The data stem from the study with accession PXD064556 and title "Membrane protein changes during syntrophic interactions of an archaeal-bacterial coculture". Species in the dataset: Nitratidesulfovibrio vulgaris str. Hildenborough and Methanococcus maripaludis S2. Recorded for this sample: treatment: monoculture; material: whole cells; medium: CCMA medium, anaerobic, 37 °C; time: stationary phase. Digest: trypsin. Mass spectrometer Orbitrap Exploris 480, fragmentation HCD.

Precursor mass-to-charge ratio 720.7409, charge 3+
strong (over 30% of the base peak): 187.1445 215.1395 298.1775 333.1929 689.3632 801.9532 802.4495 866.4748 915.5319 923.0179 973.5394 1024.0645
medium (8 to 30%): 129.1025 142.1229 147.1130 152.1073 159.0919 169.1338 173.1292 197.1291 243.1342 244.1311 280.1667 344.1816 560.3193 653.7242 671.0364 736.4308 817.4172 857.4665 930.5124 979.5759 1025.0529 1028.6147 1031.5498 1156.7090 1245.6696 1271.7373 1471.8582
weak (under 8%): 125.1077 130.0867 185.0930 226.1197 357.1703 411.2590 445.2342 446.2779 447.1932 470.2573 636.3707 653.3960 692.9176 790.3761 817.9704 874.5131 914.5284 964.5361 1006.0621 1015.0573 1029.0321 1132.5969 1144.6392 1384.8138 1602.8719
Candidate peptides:
1) LTTLEMSLDKLILENLWK (99%)
Modified residues: none
Calculated monoisotopic mass: 2159.1912 Da
Mass error: +4.5 ppm
Share of listed intensity explained: 81%
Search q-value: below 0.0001
Source protein: A-type ATP synthase subunit C (atpC, Q6LYE9)
Position in protein: 214-231
Taxon: Methanococcus maripaludis
Neutral mass: 2159.201 Da
Order not shown by the fragments: none
Peak annotations: {"129.1025": "y1-H2O", "130.0867": "y1-NH3", "147.1130": "y1", "159.0919": "W immonium", "187.1445": "a2", "197.1291": "b2-H2O", "215.1395": "b2", "243.1342": "int(LE)", "244.1311": "int(DK)", "298.1775": "b3-H2O", "333.1929": "y2", "344.1816": "int(TLE)", "411.2590": "b4-H2O", "446.2779": "y3", "447.1932": "int(MSLD)", "560.3193": "y4", "636.3707": "y10²⁺", "689.3632": "b6", "692.9176": "y11²⁺", "736.4308": "b13²⁺", "801.9532": "y13²⁺", "802.4495": "y6", "857.4665": "y14-H2O²⁺", "866.4748": "y14²⁺", "915.5319": "y7", "923.0179": "y15²⁺", "964.5361": "y16-H2O²⁺", "973.5394": "y16²⁺", "1015.0573": "y17-H2O²⁺", "1024.0645": "y17²⁺", "1028.6147": "y8", "1132.5969": "b10", "1156.7090": "y9", "1245.6696": "b11", "1271.7373": "y10", "1384.8138": "y11", "1471.8582": "b13"}